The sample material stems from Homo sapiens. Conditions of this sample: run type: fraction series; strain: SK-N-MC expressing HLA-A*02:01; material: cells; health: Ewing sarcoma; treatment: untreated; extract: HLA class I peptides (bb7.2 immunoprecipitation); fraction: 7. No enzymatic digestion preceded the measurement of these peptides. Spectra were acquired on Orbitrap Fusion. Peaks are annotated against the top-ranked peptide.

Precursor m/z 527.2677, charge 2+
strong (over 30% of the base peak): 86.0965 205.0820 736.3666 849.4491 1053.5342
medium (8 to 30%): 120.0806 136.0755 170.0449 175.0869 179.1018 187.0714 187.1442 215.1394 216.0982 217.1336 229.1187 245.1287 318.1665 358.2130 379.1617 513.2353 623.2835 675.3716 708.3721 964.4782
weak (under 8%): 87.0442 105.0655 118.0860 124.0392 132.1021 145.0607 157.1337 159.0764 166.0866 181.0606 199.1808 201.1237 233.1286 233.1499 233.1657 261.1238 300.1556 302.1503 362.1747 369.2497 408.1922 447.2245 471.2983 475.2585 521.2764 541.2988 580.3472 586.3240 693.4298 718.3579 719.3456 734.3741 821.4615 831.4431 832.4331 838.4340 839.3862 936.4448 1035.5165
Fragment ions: 205.0820 = y2; 318.1665 = y3; 675.3716 = y6; 838.4340 = y7; 216.0982 = b2; 379.1617 = b3; 623.2835 = b5; 736.3666 = b6; 849.4491 = b7; 964.4782 = b8; 187.0714 = y2-H2O; 300.1556 = y3-H2O; 718.3579 = b6-H2O; 719.3456 = b6-NH3; 831.4431 = b7-H2O; 708.3721 = a6; 821.4615 = a7; 201.1237 = internal-ID-CO; 217.1336 = internal-PF-CO; 229.1187 = internal-ID; 233.1286 = internal-YP-CO; 245.1287 = internal-PF; 261.1238 = internal-YP; 358.2130 = internal-PFI; 408.1922 = internal-YPF; 471.2983 = internal-PFII; 521.2764 = internal-YPFI; 586.3240 = internal-PFIID; 86.0965 = imm L/I; 120.0806 = imm F; 136.0755 = imm Y
Shortlist:
- SQYPFIIDA [99%]
Modifications: none | Elemental formula: C50H72N10O15 | Calculated monoisotopic mass: 1052.5179 Da | Error: +2.8 ppm | Share of listed intensity explained: 74% | Backbone bonds with an ion: 6 of 8 | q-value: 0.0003 | From protein: Testis-expressed protein 10 (TEX10, Q9NXF1) | Location: 86-94 | Species: Homo sapiens | Residues the ladder does not order: S1-Q2, P4-F5